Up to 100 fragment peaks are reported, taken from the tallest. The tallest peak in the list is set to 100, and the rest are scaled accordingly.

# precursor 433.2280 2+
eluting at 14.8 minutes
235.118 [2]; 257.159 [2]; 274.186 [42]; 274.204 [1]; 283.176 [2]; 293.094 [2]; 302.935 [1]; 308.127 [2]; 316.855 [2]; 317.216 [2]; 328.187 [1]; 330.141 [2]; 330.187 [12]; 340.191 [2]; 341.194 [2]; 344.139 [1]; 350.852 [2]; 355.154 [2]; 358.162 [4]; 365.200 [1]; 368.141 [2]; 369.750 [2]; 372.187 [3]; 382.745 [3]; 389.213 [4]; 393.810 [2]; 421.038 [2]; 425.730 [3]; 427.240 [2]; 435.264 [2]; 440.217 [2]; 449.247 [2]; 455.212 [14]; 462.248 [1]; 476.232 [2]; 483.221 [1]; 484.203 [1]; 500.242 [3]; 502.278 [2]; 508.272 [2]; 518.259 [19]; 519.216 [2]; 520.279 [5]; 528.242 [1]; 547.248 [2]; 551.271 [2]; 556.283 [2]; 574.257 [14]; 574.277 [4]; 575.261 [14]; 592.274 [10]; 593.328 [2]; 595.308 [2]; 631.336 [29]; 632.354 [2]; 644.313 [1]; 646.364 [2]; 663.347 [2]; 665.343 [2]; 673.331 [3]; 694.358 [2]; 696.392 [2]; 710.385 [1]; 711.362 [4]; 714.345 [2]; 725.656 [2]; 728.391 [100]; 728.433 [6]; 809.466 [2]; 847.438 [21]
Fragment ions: y2 +VR at 274.186 | y3 +D at 389.213 | y4 +E at 518.259 | y5 +I at 631.336 | y6 +P at 728.391 | b2 +HP at 235.118 | b5 +IED at 592.274 | y2-NH3 at 257.159 | y3-NH3 at 372.187 | y4-H2O at 500.242 | y6-H2O at 710.385 | y6-NH3 at 711.362 | b5-H2O at 574.257 | b6-H2O at 673.331 | internal IED at 358.162 | internal PIED at 455.212
First choice: HPIEDVR
Posterior probability: 99%
Close rivals: none
Mods: none
Explained intensity: 62%
Backbone bonds with an ion: 5 of 6
Species: Caulobacter vibrioides
Order not fixed by the main ion series: V6-R7

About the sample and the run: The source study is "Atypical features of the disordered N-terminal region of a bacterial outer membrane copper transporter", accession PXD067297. The material is from Caulobacter vibrioides NA1000. Experimental condition: strain: NA1000; medium: PYE. Protease used: trypsin. Spectrometer: timsTOF Pro.